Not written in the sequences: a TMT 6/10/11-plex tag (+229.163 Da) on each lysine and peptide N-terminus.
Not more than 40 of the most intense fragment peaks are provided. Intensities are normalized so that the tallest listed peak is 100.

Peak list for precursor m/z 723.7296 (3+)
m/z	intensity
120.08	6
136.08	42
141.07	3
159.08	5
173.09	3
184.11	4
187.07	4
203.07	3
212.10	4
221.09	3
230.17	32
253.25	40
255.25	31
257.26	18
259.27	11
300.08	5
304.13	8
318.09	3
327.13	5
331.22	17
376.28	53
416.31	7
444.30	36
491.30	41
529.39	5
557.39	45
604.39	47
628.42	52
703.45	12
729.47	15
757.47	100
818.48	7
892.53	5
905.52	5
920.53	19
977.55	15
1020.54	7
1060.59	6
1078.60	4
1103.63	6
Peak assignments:
376.28 → y1
491.30 → y2
604.39 → y3
703.45 → y4
818.48 → y5
905.52 → y6
1020.54 → y7
331.22 → b1
444.30 → b2
557.39 → b3
628.42 → b4
757.47 → b5
920.53 → b6
977.55 → b7
1078.60 → b8
1060.59 → b8-H2O
416.31 → a2
529.39 → a3
729.47 → a5
892.53 → a6
141.07 → GT-H2O internal
159.08 → GT internal
173.09 → TA internal
187.07 → AD internal
203.07 → DS internal
221.09 → YG internal
300.08 → DSD-H2O internal
318.09 → DSD internal
136.08 → immonium Y
230.17 → whole tag
Candidate sequences:
1. TIIAEYGTADSDVLDK [firm, 99%]
Modified residues: only the fixed ones | Molecular formula: C90[13C]8H159N19[15N]2O33 | Matched intensity: 82% | Cleavages seen: 15 of 15 | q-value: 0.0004 | Protein: Alpha-1,4 glucan phosphorylase (KIW84_011729, A0A9D5BFS4) | Protein positions: 480-495 | Order not shown by the fragments: none

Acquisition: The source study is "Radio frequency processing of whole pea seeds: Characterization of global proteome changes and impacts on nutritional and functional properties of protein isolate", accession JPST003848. Sample species: Lathyrus oleraceus subsp. oleraceus. Recorded for this sample: material: seed protein isolate. The digest was prepared with trypsin. Data were collected on Q Exactive.